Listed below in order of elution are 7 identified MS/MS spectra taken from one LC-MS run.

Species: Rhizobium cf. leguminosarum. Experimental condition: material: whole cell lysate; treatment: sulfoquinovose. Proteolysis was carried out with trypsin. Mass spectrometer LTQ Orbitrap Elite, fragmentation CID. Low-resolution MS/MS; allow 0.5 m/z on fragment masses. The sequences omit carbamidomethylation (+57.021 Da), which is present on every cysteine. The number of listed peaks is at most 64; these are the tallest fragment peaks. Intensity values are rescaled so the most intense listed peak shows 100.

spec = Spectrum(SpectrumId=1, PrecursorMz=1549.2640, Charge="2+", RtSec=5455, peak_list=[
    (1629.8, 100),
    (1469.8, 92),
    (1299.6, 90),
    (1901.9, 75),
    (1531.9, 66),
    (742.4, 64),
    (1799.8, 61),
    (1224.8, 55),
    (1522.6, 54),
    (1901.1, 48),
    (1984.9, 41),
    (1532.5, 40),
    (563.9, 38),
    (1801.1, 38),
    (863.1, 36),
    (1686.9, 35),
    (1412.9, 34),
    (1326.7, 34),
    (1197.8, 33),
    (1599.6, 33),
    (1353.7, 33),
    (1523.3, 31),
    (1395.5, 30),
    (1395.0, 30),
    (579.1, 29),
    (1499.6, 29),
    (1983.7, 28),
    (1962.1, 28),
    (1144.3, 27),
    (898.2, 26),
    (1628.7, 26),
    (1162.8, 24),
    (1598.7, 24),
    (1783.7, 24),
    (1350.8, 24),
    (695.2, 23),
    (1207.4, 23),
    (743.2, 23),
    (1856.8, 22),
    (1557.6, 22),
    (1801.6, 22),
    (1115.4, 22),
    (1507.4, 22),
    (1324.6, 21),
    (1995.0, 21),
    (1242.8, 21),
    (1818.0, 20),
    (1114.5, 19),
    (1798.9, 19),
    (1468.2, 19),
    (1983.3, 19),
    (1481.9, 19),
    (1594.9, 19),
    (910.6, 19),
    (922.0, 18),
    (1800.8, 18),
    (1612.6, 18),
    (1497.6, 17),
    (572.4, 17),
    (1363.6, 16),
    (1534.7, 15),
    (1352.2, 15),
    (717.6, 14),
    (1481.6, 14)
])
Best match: SGTLTYEAVFQTSNEGLGQTTAVGIGGDPVK
Estimated confidence: fairly high, 90%
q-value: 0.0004; Stretches of unproven order: S1-Q11, S13-N14, T20-V23, G24-I25, G26-K31
Interpreted peaks: {"572.4": "y6", "742.4": "y8", "1114.5": "y12", "1197.8": "b11", "1242.8": "y13", "1299.6": "y14", "1412.9": "y15", "1469.8": "y16", "1481.6": "b14-18", "1499.6": "b14", "1598.7": "y17", "1628.7": "b15", "1798.9": "b17", "1799.8": "y19", "1800.8": "y19 isotope", "1901.1": "y20", "1983.7": "b19"}

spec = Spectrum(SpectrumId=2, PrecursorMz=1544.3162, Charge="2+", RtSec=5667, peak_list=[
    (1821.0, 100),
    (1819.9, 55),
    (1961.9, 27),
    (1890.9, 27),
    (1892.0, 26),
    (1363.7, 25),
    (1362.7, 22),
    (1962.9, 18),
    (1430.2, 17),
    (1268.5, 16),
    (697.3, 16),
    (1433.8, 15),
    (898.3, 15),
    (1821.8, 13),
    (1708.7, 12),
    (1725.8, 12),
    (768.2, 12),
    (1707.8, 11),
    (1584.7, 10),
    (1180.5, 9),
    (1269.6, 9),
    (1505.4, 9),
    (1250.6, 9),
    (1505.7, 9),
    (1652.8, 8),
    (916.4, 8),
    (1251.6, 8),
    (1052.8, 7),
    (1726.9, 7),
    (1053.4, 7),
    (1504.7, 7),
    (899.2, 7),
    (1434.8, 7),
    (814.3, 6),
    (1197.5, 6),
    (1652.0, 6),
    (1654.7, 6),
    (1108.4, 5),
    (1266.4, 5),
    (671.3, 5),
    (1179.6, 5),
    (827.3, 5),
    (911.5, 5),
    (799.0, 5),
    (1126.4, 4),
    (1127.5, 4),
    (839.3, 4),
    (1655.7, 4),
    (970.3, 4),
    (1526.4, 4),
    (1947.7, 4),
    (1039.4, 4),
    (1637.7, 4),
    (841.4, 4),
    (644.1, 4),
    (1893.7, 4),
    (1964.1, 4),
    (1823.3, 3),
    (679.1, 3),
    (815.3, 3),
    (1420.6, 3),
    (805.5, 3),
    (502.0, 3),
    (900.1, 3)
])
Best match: AGTPQYVQAPIAAPAFAAPAAAAAAAAPVAAPSR
Estimated confidence: fairly high, 90%
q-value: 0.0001; Stretches of unproven order: A1-T3, P4-A9, P10-I11, P14-F16, P19-A25, P28-R34
Interpreted peaks: {"697.3": "y7", "768.2": "y8", "827.3": "b8-18", "839.3": "y9", "898.3": "b9-18", "916.4": "b9", "1108.4": "b11-18", "1126.4": "b11", "1179.6": "b12-18", "1180.5": "b12-17", "1197.5": "b12", "1250.6": "b13-18", "1268.5": "b13", "1269.6": "b13 isotope", "1362.7": "y16", "1420.6": "y31-18^2", "1430.2": "y31^2", "1433.8": "y17", "1434.8": "y17 isotope", "1504.7": "y18", "1637.7": "b17-17", "1654.7": "b17", "1655.7": "b17 isotope", "1707.8": "b18-18", "1708.7": "b18-17", "1725.8": "b18", "1726.9": "b18 isotope", "1819.9": "y21", "1890.9": "y22", "1892.0": "y22 isotope", "1961.9": "y23", "1962.9": "y23 isotope"}

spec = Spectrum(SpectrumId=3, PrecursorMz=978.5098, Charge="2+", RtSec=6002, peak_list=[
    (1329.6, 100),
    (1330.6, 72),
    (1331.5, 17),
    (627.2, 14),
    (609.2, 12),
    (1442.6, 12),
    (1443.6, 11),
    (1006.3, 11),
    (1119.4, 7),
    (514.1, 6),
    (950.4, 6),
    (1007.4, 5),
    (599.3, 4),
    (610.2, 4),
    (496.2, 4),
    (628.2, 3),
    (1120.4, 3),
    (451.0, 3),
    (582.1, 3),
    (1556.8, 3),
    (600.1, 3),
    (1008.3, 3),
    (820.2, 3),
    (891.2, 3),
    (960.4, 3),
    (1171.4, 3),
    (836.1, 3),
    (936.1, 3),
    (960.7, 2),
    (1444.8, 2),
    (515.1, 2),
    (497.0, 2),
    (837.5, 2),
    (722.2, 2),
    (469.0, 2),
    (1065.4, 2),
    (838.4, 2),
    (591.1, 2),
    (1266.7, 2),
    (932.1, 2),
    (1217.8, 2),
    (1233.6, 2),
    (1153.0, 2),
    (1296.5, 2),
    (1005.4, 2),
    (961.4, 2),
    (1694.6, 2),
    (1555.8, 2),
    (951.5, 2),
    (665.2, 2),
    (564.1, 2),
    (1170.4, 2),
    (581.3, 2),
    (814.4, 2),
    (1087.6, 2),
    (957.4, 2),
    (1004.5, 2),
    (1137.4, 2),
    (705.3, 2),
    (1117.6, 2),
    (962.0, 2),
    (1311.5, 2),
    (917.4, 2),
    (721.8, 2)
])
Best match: LGETLLPLIDADADSAVDK
Estimated confidence: high, 99%
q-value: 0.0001; Stretches of unproven order: L1-L5, P7-L8, A13-K19
Interpreted peaks: {"496.2": "b5-18", "514.1": "b5", "515.1": "b5 isotope", "599.3": "a6", "609.2": "b6-18", "627.2": "b6", "628.2": "b6 isotope", "705.3": "y7", "820.2": "y8", "837.5": "b8", "891.2": "y9", "950.4": "b9", "951.5": "b9 isotope", "1006.3": "y10", "1007.4": "y10 isotope", "1065.4": "b10", "1119.4": "y11", "1120.4": "y11 isotope", "1233.6": "b12-18", "1311.5": "y13-18", "1329.6": "y13", "1330.6": "y13 isotope", "1442.6": "y14", "1443.6": "y14 isotope"}

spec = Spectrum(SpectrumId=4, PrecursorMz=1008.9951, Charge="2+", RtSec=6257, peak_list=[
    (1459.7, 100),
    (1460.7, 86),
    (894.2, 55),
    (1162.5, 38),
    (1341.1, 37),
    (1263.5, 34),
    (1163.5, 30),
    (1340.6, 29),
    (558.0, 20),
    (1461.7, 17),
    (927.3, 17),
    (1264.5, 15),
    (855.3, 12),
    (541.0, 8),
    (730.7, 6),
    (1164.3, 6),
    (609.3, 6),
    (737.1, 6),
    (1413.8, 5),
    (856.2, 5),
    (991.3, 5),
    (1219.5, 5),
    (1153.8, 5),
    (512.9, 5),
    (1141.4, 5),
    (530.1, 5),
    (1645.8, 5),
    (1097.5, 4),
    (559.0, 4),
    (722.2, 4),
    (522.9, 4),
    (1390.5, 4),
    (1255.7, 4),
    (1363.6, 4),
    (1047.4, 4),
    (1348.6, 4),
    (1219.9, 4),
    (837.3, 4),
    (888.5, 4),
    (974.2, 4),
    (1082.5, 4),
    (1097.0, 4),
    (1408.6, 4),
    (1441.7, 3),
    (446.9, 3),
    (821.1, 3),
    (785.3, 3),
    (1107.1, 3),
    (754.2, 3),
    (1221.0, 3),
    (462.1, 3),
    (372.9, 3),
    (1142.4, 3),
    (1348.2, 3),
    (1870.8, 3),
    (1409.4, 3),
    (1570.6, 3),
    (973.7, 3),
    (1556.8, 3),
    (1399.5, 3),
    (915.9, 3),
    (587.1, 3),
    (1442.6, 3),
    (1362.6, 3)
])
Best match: WADGQPVTPEDVIFSLDK
Estimated confidence: high, 99%
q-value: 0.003; Stretches of unproven order: A2-D3, G4-Q5, P9-V12, S15-D17
Interpreted peaks: {"372.9": "b3", "462.1": "y4", "530.1": "a5", "541.0": "b5-17", "558.0": "b5", "559.0": "b5 isotope", "609.3": "y5", "722.2": "y6", "737.1": "b7-17", "754.2": "b7", "837.3": "b8-18", "855.3": "b8", "856.2": "b8 isotope", "915.9": "y17^2", "1047.4": "y9-18", "1162.5": "y10", "1163.5": "y10 isotope", "1263.5": "y11", "1264.5": "y11 isotope", "1362.6": "y12", "1390.5": "b13-18", "1408.6": "b13", "1441.7": "y13-18", "1459.7": "y13", "1460.7": "y13 isotope", "1870.8": "b17"}

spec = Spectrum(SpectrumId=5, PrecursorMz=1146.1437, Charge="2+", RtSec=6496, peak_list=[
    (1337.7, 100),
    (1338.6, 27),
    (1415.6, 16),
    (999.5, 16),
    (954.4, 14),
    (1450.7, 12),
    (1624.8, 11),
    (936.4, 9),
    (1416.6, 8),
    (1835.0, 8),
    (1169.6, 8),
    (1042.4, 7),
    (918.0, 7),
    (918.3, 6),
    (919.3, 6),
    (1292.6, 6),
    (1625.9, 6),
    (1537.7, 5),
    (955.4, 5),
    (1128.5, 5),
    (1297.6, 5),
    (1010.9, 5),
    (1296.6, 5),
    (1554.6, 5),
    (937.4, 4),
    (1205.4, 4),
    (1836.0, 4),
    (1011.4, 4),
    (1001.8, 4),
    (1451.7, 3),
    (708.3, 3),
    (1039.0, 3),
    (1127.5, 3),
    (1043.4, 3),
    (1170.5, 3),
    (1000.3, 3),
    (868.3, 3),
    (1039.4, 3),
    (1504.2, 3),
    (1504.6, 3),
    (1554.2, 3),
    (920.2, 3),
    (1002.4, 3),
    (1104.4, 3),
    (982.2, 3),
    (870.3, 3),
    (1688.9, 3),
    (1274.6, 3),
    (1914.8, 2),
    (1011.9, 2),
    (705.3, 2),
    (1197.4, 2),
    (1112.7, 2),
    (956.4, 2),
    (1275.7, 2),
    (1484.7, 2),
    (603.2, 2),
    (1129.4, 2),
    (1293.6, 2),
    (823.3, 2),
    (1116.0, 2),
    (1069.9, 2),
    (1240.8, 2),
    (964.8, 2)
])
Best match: TINQPISSLPAGLPDLALLTEK
Estimated confidence: high, 99%
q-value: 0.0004; Stretches of unproven order: T1-I2, N3-Q4, P5-I6, P14-D15, L16-A17, L18-K22
Interpreted peaks: {"603.2": "y5", "823.3": "b8-18", "918.0": "y18^2", "936.4": "b9-18", "954.4": "b9", "955.4": "b9 isotope", "999.5": "y9", "1000.3": "y9 isotope", "1039.0": "y20^2", "1112.7": "y10", "1169.6": "y11", "1170.5": "y11 isotope", "1240.8": "y12", "1274.6": "b13-18", "1275.7": "b13-18 isotope", "1292.6": "b13", "1293.6": "b13 isotope", "1337.7": "y13", "1338.6": "y13 isotope", "1450.7": "y14", "1451.7": "y14 isotope", "1504.6": "b15", "1537.7": "y15", "1624.8": "y16", "1625.9": "y16 isotope", "1688.9": "b17", "1835.0": "y18", "1836.0": "y18 isotope"}

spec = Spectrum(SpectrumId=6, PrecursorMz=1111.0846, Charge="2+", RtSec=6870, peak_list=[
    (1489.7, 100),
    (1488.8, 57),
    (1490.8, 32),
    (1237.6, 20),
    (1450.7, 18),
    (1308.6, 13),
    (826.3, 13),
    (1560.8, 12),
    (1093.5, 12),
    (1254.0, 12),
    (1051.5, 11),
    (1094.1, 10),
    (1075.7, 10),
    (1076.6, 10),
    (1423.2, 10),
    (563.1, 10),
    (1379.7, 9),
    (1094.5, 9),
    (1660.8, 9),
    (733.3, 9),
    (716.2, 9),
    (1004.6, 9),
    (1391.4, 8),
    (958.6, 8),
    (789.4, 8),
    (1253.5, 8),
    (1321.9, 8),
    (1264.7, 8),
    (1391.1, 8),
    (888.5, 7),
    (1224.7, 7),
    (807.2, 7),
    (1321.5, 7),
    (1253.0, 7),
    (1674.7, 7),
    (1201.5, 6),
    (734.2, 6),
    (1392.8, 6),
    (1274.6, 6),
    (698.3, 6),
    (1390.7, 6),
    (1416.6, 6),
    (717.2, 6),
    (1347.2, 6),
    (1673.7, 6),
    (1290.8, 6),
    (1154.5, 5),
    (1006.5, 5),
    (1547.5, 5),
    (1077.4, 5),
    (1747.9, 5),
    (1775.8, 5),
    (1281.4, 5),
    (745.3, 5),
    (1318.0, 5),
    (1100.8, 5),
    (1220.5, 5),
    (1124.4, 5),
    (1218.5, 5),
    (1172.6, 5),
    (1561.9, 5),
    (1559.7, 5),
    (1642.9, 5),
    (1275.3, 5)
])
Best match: FADLTNAPAGGMAGAITAALFLK
Estimated confidence: fairly high, 90%
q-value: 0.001; Stretches of unproven order: F1-A7, P8-G10, G11-M12, A15-K23
Interpreted peaks: {"716.2": "b7-17", "733.3": "b7", "958.6": "b10", "1004.6": "y10", "1075.7": "y11", "1274.6": "b14", "1488.8": "y16"}

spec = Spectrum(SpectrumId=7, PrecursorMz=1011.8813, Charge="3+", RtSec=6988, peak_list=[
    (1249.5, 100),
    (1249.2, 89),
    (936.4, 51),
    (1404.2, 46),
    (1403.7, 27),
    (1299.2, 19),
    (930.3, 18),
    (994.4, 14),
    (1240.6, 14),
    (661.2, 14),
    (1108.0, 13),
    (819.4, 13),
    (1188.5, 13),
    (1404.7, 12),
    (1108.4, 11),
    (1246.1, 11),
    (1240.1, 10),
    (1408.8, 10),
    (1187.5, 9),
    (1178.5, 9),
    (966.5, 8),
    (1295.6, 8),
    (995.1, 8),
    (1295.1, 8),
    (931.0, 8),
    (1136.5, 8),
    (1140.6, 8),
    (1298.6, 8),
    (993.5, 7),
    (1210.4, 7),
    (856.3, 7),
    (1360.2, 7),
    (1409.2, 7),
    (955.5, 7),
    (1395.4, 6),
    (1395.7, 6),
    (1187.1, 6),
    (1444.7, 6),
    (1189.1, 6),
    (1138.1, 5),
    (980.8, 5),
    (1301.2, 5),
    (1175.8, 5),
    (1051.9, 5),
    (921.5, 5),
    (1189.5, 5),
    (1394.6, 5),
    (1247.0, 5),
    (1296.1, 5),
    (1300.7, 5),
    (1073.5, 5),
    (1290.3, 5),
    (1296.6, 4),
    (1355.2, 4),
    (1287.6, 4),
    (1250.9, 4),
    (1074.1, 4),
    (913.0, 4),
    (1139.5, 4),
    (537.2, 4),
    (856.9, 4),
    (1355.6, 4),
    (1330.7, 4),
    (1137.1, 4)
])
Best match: INPLVPVDLVIDHSVIVDEFGTPQAFAK
Estimated confidence: fairly high, 90%
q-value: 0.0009; Stretches of unproven order: I1-N2, P6-I11, D12-V17, D18-E19, G21-T22, P23-K28
Interpreted peaks: {"537.2": "b5", "661.2": "y6", "819.4": "y8", "931.0": "y17^2", "936.4": "y26^3", "966.5": "y9", "1108.0": "b20^2", "1178.5": "b22-17^2 or b22-18^2", "1187.5": "b22^2", "1210.4": "y11", "1240.1": "y23-18^2", "1249.5": "y23^2", "1298.6": "y24^2", "1355.2": "y25^2", "1404.2": "y26^2", "1408.8": "b26^2 or b13-17"}